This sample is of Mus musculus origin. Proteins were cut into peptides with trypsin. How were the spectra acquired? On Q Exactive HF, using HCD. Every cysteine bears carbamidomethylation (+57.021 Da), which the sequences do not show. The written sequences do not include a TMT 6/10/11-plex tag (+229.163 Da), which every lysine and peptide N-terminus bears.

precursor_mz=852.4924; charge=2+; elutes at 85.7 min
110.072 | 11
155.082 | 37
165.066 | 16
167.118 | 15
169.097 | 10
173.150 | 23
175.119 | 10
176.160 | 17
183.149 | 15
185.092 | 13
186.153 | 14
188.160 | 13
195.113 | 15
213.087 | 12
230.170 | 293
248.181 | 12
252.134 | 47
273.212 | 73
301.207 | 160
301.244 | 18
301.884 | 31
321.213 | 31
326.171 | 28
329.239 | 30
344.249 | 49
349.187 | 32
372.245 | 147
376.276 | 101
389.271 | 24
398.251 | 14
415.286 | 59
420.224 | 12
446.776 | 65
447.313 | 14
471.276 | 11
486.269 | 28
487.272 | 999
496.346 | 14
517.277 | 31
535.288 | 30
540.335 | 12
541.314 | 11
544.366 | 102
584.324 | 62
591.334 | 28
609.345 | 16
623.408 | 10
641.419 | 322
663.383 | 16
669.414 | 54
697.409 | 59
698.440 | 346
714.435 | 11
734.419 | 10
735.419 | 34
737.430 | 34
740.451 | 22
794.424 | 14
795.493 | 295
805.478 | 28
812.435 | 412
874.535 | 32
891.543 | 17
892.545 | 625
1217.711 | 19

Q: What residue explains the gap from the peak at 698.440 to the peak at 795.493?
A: Subtraction gives 97.053, which matches the residue mass of proline (P) (97.053).

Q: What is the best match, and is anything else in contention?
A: AADPIDPPGPPAK (prob. 0.99)

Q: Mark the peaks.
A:
487.272,b3
892.545,y7
812.435,b6
698.440,y5
641.419,y4
795.493,y6
230.170,cleaved tag
301.207,b1
372.245,b2
544.366,y3
376.276,y1
273.212,a1
446.776,y7^2
584.324,b4
697.409,b5
669.414,a5
344.249,a2
252.134,internal PPG
155.082,internal PG
349.187,internal PPGP
517.277,internal PPGPPA
326.171,internal DPI
1217.711,y10
167.118,internal PP-CO
195.113,internal PP
794.424,b6-H2O
398.251,y6^2
447.313,y2
185.092,internal DP-CO
420.224,internal PGPPA
213.087,internal DP
169.097,internal PA
623.408,y4-H2O

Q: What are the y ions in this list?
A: y1, y2, y3, y4, y5, y6, y7 and y10.

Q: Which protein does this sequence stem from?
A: Titin (Ttn, A2ASS6), residues 28949 to 28961.

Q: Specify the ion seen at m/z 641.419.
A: m/z 641.419 is due to y4, that is, the last 4 residues (PPAK), charge 1+.